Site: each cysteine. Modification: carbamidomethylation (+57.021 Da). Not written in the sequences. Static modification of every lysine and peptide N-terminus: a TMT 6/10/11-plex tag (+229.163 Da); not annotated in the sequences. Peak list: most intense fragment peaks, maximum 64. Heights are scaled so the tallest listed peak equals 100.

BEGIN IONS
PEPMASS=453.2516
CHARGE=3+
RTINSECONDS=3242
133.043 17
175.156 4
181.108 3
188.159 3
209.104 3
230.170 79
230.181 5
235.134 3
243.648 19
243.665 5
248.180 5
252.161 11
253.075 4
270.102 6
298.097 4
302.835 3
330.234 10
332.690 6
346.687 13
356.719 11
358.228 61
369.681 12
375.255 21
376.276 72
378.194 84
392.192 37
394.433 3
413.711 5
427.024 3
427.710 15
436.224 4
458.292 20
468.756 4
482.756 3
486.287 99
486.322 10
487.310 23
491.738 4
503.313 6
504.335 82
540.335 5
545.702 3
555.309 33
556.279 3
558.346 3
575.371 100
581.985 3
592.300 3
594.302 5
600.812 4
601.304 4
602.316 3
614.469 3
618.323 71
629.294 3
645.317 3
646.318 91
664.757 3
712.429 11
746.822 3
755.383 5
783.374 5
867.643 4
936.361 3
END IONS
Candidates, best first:
  QQCHAQK [very high]
PTMs: only the fixed ones
Formula: C51[13C]8H98N16[15N]2O16S
Theoretical neutral mass: 1356.7338 Da
Error: -0.6 ppm
Explained intensity: 73%
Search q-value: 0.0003
Protein: Carboxymethylenebutenolidase homolog (CMBL, Q96DG6)
Residues: 119-125
Species: Homo sapiens
Assignments:
376.28: y1
504.34: y2
575.37: y3
712.43: y4
356.72: y4^2
358.23: b1
486.29: b2
646.32: b3
783.37: b4
392.19: b4^2
427.71: b5^2
491.74: b6^2
486.32: y2-H2O
487.31: y2-NH3
558.35: y3-NH3
629.29: b3-NH3
330.23: a1
458.29: a2
618.32: a3
755.38: a4
181.11: internal HA-CO
209.10: internal HA
270.10: internal CH-CO
298.10: internal CH
133.04: imm(C(cam))
230.17: tag ion

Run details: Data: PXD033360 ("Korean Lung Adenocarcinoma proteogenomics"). The sample was obtained from Homo sapiens. Digestion of the proteins employed trypsin. Precursors were fragmented using HCD; instrument: Q Exactive.